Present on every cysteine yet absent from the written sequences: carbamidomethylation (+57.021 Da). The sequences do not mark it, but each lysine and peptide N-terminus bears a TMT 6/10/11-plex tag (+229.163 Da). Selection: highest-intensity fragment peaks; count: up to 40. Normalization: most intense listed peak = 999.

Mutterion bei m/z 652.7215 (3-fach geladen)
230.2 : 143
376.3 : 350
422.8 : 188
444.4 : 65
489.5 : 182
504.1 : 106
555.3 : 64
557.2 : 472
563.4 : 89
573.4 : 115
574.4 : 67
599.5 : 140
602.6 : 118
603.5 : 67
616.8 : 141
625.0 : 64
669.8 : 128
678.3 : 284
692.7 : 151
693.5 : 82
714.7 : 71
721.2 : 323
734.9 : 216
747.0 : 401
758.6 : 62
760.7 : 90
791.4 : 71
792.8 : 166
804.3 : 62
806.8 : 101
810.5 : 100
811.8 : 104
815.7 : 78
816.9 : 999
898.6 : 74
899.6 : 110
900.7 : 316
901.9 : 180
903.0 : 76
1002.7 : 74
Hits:
  DIDRDAPLASALIK | confident
Calculated mass: 1955.1457 Da; Cleavages seen: 8 of 13; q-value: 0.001; From protein: Uncharacterized protein (PCAL00307_LOCUS7613, A0A7S4E694); Protein positions: 441-454; Organism: Pelagomonas calceolata; Order not shown by the fragments: I2-D3, R4-D5, A6-L8, S10-A11
Assignments:
376.3,y1
422.8,b5 2+
489.5,y2
557.2,y9 2+
563.4,b8 2+
573.4,b3
602.6,y3
678.3,b11 2+
692.7,y11 2+
760.7,y5
791.4,b13 2+
806.8,y13 2+
898.6,b6-NH3

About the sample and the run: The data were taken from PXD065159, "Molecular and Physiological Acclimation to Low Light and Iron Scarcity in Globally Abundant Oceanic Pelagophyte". Sample: Pelagomonas calceolata. Recorded for this sample: strain: CCMP1756; material: cells; medium: Aquil synthetic seawater; mixed conditions: iron replete, deplete and resupply at high and low light, day and night, plus pooled reference; fraction: 10. Proteins were subjected to digestion with trypsin. Precursors were fragmented using CID; instrument: LTQ Orbitrap Velos. MS2 resolution: low (0.5 m/z tolerance).